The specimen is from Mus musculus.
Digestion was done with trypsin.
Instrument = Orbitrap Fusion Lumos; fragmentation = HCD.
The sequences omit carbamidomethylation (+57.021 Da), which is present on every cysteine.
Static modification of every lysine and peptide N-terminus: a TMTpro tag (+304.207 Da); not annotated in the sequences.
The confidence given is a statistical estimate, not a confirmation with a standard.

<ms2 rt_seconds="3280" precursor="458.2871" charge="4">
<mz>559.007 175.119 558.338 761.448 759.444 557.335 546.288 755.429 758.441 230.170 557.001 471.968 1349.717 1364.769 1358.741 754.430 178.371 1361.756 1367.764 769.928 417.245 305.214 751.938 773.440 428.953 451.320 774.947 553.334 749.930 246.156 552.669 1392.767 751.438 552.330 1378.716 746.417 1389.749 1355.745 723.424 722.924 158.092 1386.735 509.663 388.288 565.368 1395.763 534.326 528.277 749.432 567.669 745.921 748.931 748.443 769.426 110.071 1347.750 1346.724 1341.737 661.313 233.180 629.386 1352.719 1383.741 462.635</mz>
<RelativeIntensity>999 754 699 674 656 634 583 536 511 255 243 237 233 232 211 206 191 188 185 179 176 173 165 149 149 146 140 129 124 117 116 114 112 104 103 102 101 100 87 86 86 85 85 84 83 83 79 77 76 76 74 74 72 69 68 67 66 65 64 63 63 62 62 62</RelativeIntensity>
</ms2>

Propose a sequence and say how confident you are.
KKDELER
Confidence in the match: near certain, 99%

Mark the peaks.
158.092: y1-NH3 | 175.119: y1 | 305.214: cleaved tag | 417.245: y3 | 428.953: b3 3+ | 471.968: b4 3+ | 509.663: b5 3+ | 528.277: y4-H2O | 546.288: y4 | 661.313: y5

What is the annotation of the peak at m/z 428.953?
m/z 428.953: b3 3+, the first 3 residues (KKD), charge 3+.